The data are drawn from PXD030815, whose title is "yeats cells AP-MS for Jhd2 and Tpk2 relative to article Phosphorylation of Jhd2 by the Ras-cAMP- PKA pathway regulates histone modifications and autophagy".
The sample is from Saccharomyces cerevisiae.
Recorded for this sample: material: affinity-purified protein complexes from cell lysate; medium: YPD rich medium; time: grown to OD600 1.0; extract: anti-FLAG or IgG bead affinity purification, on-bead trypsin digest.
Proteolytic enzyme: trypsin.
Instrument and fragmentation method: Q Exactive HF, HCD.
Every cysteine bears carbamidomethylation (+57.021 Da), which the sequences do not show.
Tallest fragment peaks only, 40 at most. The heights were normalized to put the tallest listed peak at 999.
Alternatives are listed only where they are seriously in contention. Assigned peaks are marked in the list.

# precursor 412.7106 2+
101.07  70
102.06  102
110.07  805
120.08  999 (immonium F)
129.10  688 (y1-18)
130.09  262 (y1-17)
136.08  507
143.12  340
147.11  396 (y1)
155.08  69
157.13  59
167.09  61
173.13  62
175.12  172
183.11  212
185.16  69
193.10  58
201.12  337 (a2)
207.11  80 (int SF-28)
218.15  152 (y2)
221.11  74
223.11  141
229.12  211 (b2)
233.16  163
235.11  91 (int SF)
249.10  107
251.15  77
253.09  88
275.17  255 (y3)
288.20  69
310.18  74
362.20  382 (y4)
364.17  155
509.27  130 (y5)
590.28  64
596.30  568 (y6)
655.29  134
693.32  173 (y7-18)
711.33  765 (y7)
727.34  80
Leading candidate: IDSFSGAK
How sure: firm, 99%
Modified residues: none | Chemical formula: C36H57N9O13 | Precursor error: -1.1 ppm | Bonds covered: 7 of 7 | Taxon: Saccharomyces cerevisiae | Termini: one end was not made by the enzyme | Residues the ladder does not order: none